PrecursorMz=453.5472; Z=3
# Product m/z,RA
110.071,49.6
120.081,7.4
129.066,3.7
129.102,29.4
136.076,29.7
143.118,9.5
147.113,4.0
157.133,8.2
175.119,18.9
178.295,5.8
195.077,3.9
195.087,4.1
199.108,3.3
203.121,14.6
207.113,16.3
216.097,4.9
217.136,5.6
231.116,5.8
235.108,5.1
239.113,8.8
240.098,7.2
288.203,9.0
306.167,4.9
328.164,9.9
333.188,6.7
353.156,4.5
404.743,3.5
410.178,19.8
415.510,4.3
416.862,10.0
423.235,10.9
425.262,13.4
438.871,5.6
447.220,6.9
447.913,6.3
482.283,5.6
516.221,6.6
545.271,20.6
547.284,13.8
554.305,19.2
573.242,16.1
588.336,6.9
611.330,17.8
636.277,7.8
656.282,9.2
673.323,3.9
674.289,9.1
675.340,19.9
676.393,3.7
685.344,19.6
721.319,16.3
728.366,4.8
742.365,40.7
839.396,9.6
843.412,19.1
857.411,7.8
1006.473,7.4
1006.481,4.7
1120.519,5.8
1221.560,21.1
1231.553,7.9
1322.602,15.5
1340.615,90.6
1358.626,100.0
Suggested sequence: HTNYTMEH(+57.02)IR
Certainty: very low
Could also be: HTNYTME(+57.02)HIR - very low
Measured neutral mass: 1357.620 Da
Annotation (best match): 175.119 [y1 +R]; 288.203 [y2 +I]; 482.283 [y3 +H(+57.02)]; 611.330 [y4 +E]; 306.167 [y4++]; 742.365 [y5 +M]; 843.412 [y6 +T]; 1006.481 [y7 +Y]; 1120.519 [y8 +N]; 1221.560 [y9 +T]; 239.113 [b2 +HT]; 353.156 [b3 +N]; 516.221 [b4 +Y]; 1358.626 [parent]; 110.071 [imm(H)]; 136.076 [imm(Y)]

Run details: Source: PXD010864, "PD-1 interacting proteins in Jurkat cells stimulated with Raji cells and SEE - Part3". The biological material was derived from Homo sapiens. Sample conditions: strain: Jurkat T cells with Raji B cells; material: cell lysate; extract: Strep-Tactin affinity purification of PD-1 complexes. The sample was digested using trypsin. Spectrometer: Orbitrap Fusion Lumos. Processing: isotope clusters collapsed and converted to charge 1; other peaks left as measured.